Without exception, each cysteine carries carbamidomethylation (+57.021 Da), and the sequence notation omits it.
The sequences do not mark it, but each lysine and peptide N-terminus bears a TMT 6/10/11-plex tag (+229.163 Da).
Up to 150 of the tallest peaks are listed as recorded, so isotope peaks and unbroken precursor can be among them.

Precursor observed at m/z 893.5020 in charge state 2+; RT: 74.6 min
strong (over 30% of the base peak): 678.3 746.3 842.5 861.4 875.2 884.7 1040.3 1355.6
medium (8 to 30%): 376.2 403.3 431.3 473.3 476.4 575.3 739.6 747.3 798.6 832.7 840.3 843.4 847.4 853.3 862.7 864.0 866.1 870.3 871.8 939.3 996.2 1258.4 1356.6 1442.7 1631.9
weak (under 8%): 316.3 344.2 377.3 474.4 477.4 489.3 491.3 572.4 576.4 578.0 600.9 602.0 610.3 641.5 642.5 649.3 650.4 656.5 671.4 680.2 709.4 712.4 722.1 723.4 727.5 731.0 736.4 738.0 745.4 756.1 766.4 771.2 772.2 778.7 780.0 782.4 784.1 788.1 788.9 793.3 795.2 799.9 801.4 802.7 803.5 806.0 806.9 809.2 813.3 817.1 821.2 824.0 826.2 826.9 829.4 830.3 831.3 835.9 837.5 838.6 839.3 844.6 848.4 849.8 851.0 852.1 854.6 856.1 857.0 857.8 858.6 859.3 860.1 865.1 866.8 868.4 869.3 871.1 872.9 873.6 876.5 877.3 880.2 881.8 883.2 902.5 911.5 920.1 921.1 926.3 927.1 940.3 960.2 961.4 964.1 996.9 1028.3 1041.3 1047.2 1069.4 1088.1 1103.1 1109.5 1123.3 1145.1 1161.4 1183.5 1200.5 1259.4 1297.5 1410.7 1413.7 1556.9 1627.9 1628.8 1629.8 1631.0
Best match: NSPPNSLTPCLK
Assignment confidence: 99%
Modified residues: only the fixed ones
Share of listed intensity explained: 34%
Source protein: Inner nuclear membrane protein Man1 (LEMD3, Q9Y2U8)
Location: 776-787
Neutral mass: 1784.989 Da
Stretches of unproven order: P4-N5
Fragment matches: y(1) = 376.2, y(2) = 489.3, y(3) = 649.3, y(4) = 746.3, y(5) = 847.4, y(9) = 1258.4, y(10) = 1355.6, y(10)^2 = 678.3, y(11) = 1442.7, b(1) = 344.2, b(2) = 431.3, b(5) = 739.6, b(6) = 826.2, b(7) = 939.3, b(8) = 1040.3, b(10) = 1297.5, b(11) = 1410.7, y(5)-18 = 829.4, a(2) = 403.3, prec-18^2 = 884.7, y(4)+i = 747.3, y(5)+i = 848.4, b(7)+i = 940.3, b(8)+i = 1041.3, y(9)+i = 1259.4, y(10)+i = 1356.6

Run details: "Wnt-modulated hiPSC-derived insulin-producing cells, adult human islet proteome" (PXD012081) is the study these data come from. The analysed material came from Homo sapiens. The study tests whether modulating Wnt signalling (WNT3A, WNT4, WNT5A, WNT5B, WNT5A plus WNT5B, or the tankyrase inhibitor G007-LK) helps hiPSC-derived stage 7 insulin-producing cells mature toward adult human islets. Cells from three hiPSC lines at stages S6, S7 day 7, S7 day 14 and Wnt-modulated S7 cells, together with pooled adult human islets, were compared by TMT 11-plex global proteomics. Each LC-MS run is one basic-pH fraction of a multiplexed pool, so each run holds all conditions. The peptides come from proteins digested with trypsin. Instrument used: Orbitrap Fusion. Fragmentation used: CID. Fragment tolerance: 0.5 m/z.